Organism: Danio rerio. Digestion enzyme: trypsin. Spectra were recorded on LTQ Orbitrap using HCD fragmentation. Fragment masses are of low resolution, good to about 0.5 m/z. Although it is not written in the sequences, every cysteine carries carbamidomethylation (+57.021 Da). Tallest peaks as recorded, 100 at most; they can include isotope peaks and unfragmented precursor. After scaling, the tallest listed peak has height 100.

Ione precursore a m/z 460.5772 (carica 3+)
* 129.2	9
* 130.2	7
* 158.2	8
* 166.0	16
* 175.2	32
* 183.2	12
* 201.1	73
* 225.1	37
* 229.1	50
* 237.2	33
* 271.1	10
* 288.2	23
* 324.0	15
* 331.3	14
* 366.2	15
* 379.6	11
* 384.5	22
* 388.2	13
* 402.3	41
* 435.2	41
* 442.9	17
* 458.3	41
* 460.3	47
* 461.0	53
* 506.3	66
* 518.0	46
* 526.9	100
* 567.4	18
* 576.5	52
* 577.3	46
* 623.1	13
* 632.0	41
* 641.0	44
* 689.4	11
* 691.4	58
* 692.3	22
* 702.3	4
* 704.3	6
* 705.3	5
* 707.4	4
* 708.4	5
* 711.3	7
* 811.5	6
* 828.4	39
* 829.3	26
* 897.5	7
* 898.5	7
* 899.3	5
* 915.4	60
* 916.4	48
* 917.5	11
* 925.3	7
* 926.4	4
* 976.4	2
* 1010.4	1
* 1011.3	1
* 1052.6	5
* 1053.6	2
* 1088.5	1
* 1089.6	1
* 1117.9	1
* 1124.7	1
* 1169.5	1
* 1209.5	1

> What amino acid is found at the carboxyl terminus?
R (arginine).

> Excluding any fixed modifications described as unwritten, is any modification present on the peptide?
No reportable modification.

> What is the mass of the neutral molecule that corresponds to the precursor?
Taking the proton mass 1.00728 off the m/z and then multiplying by 3 gives 1378.710 Da.

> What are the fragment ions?
y1 (175.2); y2 (288.2); y3 (435.2); y4 (506.3); y5 (577.3); y6 (691.4); y7 (828.4); y8 (915.4); y8++ (458.3); y9 (1052.6); y9++ (526.9); y10++ (576.5); y10+++ (384.5); y11++ (641.0); b2 (229.1); b6 (689.4); b7++ (402.3); y1-NH3 (158.2); y2-NH3 (271.1); y8-H2O (897.5); y8-NH3 (898.5); y10-H2O++ (567.4); a2 (201.1); y6 iso1 (692.3); y7 iso1 (829.3); y8-NH3 iso1 (899.3); y9 iso1 (1053.6)

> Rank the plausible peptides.
VEVHSHNAAFIR - 99%